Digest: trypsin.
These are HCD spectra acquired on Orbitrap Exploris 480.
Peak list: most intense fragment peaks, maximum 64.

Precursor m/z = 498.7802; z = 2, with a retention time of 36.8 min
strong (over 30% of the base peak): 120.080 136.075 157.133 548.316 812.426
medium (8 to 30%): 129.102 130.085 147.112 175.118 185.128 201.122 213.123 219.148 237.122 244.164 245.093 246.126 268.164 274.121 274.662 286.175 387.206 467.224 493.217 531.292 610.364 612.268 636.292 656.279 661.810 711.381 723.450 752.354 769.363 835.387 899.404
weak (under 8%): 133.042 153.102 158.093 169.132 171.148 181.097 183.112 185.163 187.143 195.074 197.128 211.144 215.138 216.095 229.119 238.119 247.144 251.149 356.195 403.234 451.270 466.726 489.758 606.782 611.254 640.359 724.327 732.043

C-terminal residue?
That is arginine (R).

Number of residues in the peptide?
8 amino acid residues.

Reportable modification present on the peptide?
No, there is none to report.

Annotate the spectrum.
[(548.316, "y4"), (812.426, "y6"), (157.133, "a2"), (136.075, "immonium Y"), (711.381, "y5"), (175.118, "y1"), (185.128, "b2"), (274.662, "y4++"), (268.164, "b3-H2O"), (531.292, "y4-NH3"), (286.175, "b3"), (187.143, "int. LT-CO"), (211.144, "int. PL"), (197.128, "int. LT-H2O"), (158.093, "y1-NH3"), (356.195, "y5++"), (215.138, "int. LT")]

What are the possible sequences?
ALTYPLYR
Confidence: 0.98

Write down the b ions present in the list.
b2 and b3.

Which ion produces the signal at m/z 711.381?
Ion: y5. m/z: 711.381. Corresponds to the last 5 residues (YPLYR), charge 1+.